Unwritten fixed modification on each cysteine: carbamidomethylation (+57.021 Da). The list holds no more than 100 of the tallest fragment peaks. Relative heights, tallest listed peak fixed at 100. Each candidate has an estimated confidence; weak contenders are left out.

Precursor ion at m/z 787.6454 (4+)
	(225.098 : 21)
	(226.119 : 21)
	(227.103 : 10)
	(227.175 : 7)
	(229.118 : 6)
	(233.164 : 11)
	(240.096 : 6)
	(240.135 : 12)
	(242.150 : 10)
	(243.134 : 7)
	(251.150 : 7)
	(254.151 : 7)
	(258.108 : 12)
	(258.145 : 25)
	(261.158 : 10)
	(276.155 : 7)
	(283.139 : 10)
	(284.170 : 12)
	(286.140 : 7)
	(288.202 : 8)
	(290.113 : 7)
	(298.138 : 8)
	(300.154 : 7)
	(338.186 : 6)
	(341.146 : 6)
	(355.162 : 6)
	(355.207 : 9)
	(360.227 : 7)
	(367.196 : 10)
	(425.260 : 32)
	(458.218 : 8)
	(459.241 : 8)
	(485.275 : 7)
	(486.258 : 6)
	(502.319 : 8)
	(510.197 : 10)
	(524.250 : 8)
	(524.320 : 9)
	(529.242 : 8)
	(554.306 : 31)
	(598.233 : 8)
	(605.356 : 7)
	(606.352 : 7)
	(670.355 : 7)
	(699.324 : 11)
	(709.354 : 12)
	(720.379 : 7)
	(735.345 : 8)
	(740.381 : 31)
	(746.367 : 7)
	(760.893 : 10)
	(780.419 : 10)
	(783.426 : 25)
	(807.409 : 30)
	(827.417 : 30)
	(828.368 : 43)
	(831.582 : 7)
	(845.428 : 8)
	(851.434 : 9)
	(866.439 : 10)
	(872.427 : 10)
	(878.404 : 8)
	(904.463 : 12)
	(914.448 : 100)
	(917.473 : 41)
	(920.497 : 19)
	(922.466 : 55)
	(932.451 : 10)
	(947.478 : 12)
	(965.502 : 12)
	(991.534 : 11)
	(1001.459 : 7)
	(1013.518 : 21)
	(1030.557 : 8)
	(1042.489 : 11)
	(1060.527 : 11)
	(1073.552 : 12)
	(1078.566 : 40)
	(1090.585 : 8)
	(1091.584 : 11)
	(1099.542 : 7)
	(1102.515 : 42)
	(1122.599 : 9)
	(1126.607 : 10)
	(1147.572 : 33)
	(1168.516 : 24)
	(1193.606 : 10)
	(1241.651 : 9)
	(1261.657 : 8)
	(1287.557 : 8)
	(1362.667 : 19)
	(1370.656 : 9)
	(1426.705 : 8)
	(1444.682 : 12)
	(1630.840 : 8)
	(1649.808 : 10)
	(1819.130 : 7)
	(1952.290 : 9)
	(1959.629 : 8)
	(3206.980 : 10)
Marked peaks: 288.20 y2 | 425.26 y3 | 486.26 int. KEDL | 554.31 y4 | 740.38 y5 | 827.42 y6 | 851.43 b8 | 904.46 b9-18 | 914.45 y7 | 922.47 b9 | 1013.52 y8 | 1126.61 y9 | 1147.57 b11 | 1241.65 y10 | 1370.66 y11
Matches: {"LTLSHPSDAPQIQEMKEDLVSSWEHIR at M+1": "90%"}
Chemical formula: C137H216N38O45S
Monoisotopic mass: 3145.5502 Da
Cleavages seen: 13 of 26
Species: Homo sapiens
Order not shown by the fragments: L1-D8, P10-Q11, I12-K16, I26-R27

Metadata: Source species: Homo sapiens. Conditions of this sample: material: colon mucosa biopsy; clinical group: rheumatoid arthritis, gastrointestinal healthy; method: label-free LC-MS/MS, Q Exactive Plus, positive DDA. The sample was digested using trypsin. Which fragmentation method? HCD.